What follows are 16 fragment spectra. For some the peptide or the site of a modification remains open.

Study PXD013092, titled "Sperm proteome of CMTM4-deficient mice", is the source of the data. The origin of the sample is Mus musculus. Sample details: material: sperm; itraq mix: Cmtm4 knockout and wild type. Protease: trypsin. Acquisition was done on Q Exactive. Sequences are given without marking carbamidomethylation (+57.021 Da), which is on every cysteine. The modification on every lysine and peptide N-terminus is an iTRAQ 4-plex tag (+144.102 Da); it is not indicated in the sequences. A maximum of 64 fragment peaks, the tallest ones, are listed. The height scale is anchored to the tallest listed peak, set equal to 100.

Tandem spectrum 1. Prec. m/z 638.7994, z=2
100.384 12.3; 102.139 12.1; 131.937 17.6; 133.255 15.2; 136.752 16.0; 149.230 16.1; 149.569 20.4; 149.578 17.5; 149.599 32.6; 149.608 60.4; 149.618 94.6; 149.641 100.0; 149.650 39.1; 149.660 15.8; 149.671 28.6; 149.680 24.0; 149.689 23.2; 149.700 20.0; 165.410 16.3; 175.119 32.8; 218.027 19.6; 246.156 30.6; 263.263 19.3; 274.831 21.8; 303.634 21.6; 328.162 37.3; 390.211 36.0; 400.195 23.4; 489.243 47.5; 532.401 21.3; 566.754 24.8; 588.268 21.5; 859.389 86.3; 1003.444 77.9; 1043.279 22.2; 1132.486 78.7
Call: unknown

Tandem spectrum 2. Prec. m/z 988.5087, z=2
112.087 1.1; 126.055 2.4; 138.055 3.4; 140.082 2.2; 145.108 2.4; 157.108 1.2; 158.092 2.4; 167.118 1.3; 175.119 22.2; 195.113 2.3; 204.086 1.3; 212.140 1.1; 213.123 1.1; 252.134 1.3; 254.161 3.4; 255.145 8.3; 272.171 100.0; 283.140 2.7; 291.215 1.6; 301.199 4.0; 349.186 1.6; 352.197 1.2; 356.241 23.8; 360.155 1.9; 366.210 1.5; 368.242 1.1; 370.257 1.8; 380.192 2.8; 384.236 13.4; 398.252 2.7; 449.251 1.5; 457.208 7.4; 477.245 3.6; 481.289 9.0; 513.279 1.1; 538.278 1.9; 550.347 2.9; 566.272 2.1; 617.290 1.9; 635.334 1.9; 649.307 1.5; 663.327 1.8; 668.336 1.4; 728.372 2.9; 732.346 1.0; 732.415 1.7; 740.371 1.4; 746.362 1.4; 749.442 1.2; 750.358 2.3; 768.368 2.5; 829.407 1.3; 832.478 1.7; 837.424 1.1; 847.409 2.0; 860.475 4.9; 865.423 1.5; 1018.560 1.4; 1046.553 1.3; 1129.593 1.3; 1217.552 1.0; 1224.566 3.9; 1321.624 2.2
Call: no peptide assigned

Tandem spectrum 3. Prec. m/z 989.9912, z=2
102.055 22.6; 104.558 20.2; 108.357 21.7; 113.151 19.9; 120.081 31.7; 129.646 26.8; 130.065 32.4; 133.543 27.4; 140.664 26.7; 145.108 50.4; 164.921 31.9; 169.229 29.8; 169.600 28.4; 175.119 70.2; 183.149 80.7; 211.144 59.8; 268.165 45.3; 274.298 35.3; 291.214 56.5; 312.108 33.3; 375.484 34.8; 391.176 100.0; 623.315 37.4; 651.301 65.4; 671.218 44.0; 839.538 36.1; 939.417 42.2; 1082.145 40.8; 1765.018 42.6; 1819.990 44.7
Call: no confident match

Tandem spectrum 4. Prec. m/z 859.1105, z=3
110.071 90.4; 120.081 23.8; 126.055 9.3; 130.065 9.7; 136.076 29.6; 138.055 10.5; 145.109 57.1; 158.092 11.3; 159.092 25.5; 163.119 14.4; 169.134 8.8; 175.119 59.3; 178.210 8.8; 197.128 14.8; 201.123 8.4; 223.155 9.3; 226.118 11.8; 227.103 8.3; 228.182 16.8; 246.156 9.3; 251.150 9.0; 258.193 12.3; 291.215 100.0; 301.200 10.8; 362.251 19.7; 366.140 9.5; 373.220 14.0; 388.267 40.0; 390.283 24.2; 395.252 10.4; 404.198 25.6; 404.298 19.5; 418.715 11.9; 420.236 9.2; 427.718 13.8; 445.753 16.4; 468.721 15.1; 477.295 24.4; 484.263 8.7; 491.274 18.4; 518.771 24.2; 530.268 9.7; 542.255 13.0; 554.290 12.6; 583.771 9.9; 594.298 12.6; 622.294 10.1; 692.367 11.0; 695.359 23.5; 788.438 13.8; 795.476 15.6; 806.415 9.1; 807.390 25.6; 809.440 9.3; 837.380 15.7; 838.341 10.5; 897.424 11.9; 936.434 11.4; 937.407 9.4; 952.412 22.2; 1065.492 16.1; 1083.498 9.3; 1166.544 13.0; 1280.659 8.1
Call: unidentified

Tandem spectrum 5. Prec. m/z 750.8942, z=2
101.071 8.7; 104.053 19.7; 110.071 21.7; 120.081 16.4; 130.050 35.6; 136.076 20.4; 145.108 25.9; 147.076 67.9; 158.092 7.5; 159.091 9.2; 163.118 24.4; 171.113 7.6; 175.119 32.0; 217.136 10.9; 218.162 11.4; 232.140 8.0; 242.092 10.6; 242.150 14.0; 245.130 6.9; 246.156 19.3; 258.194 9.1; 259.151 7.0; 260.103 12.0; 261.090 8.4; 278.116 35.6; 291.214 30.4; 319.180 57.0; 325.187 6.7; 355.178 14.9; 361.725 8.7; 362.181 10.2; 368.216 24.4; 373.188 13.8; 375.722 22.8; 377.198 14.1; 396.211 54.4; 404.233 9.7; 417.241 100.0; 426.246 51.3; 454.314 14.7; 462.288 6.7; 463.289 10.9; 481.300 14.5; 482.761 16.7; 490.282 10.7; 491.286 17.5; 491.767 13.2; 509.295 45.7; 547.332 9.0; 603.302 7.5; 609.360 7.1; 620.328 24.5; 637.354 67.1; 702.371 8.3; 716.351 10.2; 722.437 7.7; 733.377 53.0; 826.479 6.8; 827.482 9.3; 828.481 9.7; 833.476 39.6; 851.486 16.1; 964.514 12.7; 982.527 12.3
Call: no peptide assigned

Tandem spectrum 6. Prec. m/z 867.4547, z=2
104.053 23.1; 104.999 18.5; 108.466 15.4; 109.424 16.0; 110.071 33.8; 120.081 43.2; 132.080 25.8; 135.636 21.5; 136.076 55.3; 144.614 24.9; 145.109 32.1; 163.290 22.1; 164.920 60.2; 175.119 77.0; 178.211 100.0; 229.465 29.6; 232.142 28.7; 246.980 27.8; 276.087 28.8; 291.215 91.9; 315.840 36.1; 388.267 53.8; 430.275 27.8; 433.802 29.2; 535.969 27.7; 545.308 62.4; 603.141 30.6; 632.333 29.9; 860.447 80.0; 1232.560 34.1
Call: no confident match

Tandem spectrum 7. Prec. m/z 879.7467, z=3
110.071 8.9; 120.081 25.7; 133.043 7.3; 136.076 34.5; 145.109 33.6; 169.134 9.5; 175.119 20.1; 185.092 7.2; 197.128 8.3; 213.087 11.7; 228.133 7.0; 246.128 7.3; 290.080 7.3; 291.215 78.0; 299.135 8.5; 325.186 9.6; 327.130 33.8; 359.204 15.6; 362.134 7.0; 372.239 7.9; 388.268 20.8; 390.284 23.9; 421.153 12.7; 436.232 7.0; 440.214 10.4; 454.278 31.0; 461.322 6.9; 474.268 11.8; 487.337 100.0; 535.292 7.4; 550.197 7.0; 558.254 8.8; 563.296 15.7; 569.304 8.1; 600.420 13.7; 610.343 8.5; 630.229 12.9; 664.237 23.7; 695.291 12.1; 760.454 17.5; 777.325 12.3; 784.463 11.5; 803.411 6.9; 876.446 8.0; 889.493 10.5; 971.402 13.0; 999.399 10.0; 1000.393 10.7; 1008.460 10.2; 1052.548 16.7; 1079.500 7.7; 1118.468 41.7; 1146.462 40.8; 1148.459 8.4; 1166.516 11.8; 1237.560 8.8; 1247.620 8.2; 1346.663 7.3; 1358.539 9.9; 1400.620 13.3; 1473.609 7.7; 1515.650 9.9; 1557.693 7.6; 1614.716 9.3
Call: no confident match

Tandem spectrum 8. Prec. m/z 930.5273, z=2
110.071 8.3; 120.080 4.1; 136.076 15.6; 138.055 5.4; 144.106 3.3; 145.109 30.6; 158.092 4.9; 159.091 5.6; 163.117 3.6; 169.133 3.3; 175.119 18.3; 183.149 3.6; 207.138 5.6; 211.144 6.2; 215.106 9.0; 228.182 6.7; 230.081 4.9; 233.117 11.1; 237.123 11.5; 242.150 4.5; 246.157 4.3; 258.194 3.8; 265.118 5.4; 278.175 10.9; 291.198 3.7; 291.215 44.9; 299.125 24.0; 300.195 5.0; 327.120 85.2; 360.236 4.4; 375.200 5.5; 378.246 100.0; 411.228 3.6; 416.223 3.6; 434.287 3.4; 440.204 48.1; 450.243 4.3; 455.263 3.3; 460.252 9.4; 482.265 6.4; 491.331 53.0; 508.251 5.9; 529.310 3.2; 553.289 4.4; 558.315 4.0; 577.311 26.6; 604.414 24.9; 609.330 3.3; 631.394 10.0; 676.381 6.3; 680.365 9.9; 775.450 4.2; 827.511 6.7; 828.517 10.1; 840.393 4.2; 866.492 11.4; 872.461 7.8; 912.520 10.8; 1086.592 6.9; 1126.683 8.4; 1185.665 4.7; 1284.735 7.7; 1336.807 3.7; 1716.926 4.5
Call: no confident match

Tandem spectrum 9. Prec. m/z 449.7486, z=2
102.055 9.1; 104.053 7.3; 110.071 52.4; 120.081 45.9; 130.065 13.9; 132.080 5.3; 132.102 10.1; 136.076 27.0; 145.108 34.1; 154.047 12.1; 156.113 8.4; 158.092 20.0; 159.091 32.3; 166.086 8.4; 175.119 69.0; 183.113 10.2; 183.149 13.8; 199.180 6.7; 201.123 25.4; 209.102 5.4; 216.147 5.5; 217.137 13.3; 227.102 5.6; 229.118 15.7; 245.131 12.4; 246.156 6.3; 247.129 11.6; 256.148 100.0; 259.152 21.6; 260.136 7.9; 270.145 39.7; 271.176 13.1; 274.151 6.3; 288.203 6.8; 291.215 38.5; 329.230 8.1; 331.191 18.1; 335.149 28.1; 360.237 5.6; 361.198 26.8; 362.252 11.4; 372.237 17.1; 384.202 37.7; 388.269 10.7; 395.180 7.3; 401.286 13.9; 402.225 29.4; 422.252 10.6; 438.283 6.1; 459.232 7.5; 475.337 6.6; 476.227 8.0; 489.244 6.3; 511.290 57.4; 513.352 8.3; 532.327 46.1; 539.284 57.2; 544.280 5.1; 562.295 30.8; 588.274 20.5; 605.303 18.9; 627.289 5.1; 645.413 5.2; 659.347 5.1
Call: no peptide assigned

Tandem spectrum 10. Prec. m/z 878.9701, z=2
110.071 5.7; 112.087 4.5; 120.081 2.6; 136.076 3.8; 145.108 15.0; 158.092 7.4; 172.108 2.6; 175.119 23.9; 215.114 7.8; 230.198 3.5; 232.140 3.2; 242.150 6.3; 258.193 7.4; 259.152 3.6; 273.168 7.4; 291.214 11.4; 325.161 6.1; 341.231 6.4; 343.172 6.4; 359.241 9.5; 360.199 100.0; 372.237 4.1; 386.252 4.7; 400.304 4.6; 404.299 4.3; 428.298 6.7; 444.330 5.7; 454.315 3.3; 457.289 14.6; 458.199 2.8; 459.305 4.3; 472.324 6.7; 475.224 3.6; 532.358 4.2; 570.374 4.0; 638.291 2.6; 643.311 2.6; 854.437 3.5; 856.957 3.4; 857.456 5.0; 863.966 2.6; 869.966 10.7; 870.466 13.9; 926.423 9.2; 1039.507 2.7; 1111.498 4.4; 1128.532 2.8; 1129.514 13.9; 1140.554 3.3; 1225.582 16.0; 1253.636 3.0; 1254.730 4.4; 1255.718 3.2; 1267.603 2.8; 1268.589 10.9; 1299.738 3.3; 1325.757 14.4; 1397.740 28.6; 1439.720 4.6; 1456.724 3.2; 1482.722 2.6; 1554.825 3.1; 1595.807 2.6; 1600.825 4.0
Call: not identified

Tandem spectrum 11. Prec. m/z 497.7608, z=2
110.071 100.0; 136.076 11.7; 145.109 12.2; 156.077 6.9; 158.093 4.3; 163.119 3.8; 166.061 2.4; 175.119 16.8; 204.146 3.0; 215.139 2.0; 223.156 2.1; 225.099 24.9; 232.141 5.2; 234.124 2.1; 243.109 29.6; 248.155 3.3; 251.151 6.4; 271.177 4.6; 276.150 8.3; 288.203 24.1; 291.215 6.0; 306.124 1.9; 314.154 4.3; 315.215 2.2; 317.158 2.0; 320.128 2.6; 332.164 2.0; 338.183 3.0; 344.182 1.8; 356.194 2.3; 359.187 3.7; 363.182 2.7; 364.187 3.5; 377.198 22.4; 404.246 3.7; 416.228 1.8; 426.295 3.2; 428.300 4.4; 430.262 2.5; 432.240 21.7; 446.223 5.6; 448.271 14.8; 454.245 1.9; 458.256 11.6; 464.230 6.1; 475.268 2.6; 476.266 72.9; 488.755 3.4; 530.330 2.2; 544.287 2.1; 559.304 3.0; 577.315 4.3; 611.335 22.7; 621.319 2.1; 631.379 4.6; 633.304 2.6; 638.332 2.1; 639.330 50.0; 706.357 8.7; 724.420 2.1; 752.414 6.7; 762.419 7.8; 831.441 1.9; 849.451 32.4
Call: FGDELGGR (outside chance, 35%); or TMSQDLR (outside chance, 15%)
Fragment annotation for the first candidate:
110.071 100.0 = unknown; 136.076 11.7 = unknown; 145.109 12.2 = cleaved tag; 156.077 6.9 = unknown; 158.093 4.3 = y1-NH3; 163.119 3.8 = unknown; 166.061 2.4 = unknown; 175.119 16.8 = y1; 204.146 3.0 = unknown; 215.139 2.0 = unknown; 223.156 2.1 = unknown; 225.099 24.9 = unknown; 232.141 5.2 = y2; 234.124 2.1 = unknown; 243.109 29.6 = unknown; 248.155 3.3 = unknown; 251.151 6.4 = unknown; 271.177 4.6 = unknown; 276.150 8.3 = unknown; 288.203 24.1 = unknown; 291.215 6.0 = unknown; 306.124 1.9 = unknown; 314.154 4.3 = unknown; 315.215 2.2 = unknown; 317.158 2.0 = unknown; 320.128 2.6 = unknown; 332.164 2.0 = unknown; 338.183 3.0 = unknown; 344.182 1.8 = unknown; 356.194 2.3 = unknown; 359.187 3.7 = unknown; 363.182 2.7 = unknown; 364.187 3.5 = unknown; 377.198 22.4 = unknown; 404.246 3.7 = unknown; 416.228 1.8 = unknown; 426.295 3.2 = unknown; 428.300 4.4 = unknown; 430.262 2.5 = unknown; 432.240 21.7 = unknown; 446.223 5.6 = b3-H2O; 448.271 14.8 = unknown; 454.245 1.9 = unknown; 458.256 11.6 = unknown; 464.230 6.1 = b3; 475.268 2.6 = unknown; 476.266 72.9 = unknown; 488.755 3.4 = precursor-H2O(2+); 530.330 2.2 = unknown; 544.287 2.1 = unknown; 559.304 3.0 = unknown; 577.315 4.3 = unknown; 611.335 22.7 = unknown; 621.319 2.1 = unknown; 631.379 4.6 = unknown; 633.304 2.6 = unknown; 638.332 2.1 = unknown; 639.330 50.0 = unknown; 706.357 8.7 = b5; 724.420 2.1 = unknown; 752.414 6.7 = unknown; 762.419 7.8 = unknown; 831.441 1.9 = unknown; 849.451 32.4 = unknown

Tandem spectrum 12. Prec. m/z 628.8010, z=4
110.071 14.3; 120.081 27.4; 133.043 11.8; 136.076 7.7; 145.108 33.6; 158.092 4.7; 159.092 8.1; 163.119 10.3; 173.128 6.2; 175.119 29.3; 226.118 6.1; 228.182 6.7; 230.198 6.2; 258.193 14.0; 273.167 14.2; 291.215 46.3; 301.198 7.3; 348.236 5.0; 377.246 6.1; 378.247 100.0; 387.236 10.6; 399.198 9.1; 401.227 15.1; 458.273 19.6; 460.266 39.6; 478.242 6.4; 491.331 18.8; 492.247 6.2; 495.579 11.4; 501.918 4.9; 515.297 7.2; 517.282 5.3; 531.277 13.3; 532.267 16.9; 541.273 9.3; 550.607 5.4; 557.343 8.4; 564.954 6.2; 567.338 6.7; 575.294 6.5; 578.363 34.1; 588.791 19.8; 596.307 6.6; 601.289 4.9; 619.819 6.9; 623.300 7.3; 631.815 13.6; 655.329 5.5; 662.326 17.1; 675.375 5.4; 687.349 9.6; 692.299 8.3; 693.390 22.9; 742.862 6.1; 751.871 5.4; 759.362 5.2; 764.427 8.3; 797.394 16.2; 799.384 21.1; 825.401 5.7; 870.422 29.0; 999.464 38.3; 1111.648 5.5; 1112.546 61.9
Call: unassigned

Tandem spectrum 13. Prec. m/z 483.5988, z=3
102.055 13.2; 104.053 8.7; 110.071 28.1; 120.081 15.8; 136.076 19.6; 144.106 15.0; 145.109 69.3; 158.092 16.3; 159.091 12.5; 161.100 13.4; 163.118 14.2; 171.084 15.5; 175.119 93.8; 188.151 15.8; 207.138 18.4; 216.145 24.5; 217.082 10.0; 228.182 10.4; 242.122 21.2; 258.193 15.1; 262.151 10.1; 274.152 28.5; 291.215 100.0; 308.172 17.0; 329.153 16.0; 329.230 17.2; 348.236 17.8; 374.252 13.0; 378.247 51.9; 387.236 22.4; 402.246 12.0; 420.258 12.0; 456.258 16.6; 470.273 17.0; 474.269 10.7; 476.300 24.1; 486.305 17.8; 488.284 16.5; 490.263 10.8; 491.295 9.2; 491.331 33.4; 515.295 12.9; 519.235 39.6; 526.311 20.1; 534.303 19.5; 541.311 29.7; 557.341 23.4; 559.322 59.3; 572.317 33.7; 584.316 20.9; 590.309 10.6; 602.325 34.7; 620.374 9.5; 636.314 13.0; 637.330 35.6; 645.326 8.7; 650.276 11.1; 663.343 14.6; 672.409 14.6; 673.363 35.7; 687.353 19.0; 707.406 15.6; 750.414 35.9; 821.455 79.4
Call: ELSQALENEK (secure, 99%)
Fragment annotation:
102.055 13.2 = imm. E; 104.053 8.7 = unknown; 110.071 28.1 = unknown; 120.081 15.8 = unknown; 136.076 19.6 = unknown; 144.106 15.0 = unknown; 145.109 69.3 = cleaved tag; 158.092 16.3 = unknown; 159.091 12.5 = unknown; 161.100 13.4 = unknown; 163.118 14.2 = unknown; 171.084 15.5 = unknown; 175.119 93.8 = unknown; 188.151 15.8 = unknown; 207.138 18.4 = unknown; 216.145 24.5 = unknown; 217.082 10.0 = unknown; 228.182 10.4 = unknown; 242.122 21.2 = unknown; 258.193 15.1 = unknown; 262.151 10.1 = unknown; 274.152 28.5 = b1; 291.215 100.0 = y1; 308.172 17.0 = unknown; 329.153 16.0 = unknown; 329.230 17.2 = unknown; 348.236 17.8 = unknown; 374.252 13.0 = unknown; 378.247 51.9 = unknown; 387.236 22.4 = b2; 402.246 12.0 = y2-H2O; 420.258 12.0 = y2; 456.258 16.6 = b3-H2O; 470.273 17.0 = unknown; 474.269 10.7 = b3; 476.300 24.1 = unknown; 486.305 17.8 = unknown; 488.284 16.5 = unknown; 490.263 10.8 = unknown; 491.295 9.2 = unknown; 491.331 33.4 = unknown; 515.295 12.9 = unknown; 519.235 39.6 = unknown; 526.311 20.1 = unknown; 534.303 19.5 = y3; 541.311 29.7 = unknown; 557.341 23.4 = unknown; 559.322 59.3 = unknown; 572.317 33.7 = unknown; 584.316 20.9 = b4-H2O; 590.309 10.6 = unknown; 602.325 34.7 = b4; 620.374 9.5 = unknown; 636.314 13.0 = unknown; 637.330 35.6 = unknown; 645.326 8.7 = y4-H2O; 650.276 11.1 = unknown; 663.343 14.6 = y4; 672.409 14.6 = unknown; 673.363 35.7 = b5; 687.353 19.0 = unknown; 707.406 15.6 = unknown; 750.414 35.9 = unknown; 821.455 79.4 = unknown

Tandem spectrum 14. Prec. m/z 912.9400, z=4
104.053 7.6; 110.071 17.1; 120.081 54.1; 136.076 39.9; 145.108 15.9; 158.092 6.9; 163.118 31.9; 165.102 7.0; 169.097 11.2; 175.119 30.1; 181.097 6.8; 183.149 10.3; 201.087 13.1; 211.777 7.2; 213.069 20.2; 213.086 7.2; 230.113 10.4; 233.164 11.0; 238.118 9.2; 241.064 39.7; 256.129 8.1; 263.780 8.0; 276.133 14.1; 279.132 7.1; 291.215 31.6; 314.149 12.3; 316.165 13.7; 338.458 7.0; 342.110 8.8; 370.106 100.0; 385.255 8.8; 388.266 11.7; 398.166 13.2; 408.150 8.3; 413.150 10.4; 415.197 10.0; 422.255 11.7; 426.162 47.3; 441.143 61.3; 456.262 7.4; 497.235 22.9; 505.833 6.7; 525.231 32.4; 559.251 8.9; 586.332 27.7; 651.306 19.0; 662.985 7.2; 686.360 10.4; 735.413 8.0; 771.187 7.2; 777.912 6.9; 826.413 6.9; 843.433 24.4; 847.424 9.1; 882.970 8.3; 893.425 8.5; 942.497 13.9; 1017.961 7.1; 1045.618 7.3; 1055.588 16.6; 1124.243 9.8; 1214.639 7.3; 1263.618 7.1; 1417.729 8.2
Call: unknown

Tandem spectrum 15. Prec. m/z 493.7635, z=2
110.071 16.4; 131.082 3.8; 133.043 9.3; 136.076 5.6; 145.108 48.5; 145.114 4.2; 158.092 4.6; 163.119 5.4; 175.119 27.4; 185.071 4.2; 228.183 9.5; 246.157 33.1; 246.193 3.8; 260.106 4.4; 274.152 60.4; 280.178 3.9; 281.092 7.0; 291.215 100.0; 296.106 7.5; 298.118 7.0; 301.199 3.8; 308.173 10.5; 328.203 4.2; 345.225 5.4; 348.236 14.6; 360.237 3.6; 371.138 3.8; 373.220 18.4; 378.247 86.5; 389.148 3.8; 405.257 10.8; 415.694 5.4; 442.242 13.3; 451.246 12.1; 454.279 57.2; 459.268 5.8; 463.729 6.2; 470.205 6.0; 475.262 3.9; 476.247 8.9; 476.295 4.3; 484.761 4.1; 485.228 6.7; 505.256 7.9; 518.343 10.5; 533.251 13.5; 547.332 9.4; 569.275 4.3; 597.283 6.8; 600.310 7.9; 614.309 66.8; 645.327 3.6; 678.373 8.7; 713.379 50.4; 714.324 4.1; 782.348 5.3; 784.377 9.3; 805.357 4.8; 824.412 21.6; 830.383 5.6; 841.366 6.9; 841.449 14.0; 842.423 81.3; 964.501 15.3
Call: unknown

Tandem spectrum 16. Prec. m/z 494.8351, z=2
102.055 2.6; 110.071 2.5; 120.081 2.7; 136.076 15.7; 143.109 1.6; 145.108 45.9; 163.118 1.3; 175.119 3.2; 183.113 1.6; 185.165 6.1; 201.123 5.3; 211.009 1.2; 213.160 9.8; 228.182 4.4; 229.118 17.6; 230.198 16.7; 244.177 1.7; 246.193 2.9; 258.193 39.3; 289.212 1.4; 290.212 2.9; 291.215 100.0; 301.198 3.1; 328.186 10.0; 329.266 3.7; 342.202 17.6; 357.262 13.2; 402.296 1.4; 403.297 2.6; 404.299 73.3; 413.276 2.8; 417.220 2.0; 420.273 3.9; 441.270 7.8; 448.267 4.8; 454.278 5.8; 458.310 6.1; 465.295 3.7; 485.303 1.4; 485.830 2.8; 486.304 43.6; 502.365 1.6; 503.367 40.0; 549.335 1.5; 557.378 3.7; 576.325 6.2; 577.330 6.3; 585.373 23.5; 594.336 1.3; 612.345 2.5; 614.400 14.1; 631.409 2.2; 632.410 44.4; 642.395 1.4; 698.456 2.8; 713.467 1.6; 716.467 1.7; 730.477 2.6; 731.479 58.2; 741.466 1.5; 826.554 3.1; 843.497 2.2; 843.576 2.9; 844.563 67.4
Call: not identified